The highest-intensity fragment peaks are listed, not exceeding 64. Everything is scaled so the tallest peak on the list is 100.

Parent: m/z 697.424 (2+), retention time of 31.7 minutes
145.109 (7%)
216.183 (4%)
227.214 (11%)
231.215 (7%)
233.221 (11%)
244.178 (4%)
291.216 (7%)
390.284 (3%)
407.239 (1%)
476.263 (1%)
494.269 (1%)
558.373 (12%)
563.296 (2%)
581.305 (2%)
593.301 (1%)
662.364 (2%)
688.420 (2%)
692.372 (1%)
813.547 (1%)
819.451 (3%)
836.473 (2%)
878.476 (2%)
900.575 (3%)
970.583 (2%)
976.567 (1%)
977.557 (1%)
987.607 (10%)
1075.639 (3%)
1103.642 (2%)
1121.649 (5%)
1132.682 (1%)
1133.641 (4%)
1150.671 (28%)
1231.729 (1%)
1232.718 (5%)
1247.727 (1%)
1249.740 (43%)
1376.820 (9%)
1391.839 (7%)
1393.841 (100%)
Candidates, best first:
1. [+144.1021]-VYSSVRPAVK[+144.1021] (almost certain)
Molecular formula: C58[13C]6H108N16[15N]2O16 | Calculated mass: 1392.8333 Da | Observed mass: 1392.833 Da | Order taken from the database: V5-R6, P7-A8
Peak labels: 1393.841 is precursor | 1150.671 is y9 | 558.373 is y4 | 987.607 is y8 | 291.216 is y1 | 145.109 is intact tag | 216.183 is a1 | 244.178 is b1 | 1133.641 is y9-NH3 | 900.575 is y7 | 390.284 is y2 | 1075.639 is a9 | 819.451 is b6-NH3 | 836.473 is b6 | 563.296 is b4-H2O | 688.420 is precursor-H2O++ | 1103.642 is b9 | 970.583 is y8-NH3 | 662.364 is b5-H2O | 581.305 is b4 | 407.239 is b2 | 494.269 is b3 | 813.547 is y6 | 476.263 is b3-H2O

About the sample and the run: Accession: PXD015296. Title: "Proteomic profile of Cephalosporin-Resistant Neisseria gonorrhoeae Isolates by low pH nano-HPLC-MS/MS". The sample was prepared from Neisseria gonorrhoeae. Experimental condition: material: cells; medium: GC agar; time: 20 h growth; extract: whole-cell lysate, tryptic peptides; itraq channels: reference strain ATCC 49226 (114) and three cephalosporin-resistant clinical isolates (115, 116, 117). Digestion of the proteins employed trypsin. Analysis was carried out on Q Exactive.